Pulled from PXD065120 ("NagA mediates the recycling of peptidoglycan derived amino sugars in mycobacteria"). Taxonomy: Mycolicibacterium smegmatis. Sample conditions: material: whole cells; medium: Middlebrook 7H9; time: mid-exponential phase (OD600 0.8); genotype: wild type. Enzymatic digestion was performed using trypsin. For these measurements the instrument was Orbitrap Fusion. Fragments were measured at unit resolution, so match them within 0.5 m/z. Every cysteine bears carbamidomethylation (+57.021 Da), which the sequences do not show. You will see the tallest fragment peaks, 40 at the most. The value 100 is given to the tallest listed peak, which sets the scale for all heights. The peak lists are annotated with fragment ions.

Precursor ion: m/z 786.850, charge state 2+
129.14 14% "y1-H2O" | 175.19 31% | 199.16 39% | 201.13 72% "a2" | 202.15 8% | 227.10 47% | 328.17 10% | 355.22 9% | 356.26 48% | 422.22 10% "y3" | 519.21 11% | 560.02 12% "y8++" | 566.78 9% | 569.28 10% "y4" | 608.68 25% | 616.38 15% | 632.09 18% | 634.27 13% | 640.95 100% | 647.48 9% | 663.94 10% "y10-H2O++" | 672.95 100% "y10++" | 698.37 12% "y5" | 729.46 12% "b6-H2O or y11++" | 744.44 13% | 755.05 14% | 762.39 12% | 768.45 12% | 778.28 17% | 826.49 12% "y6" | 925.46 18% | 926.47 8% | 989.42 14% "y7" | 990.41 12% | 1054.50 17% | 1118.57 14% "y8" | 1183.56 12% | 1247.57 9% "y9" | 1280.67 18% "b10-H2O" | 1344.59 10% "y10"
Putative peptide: DLPEEYQEM(ox)M(ox)KK
Confidence: 0.99
Molecular formula: C66H105N15O25S2
Calculated monoisotopic mass: 1571.6847 Da
Share of listed intensity explained: 38%
Bond coverage: 8 of 11
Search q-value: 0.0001
Protein match: Uncharacterized protein (MSMEG_4688, A0R1B1)
Position in protein: 51-62
Organism: Mycolicibacterium smegmatis
Residues whose order the peaks leave open: D1-L2, M10-K12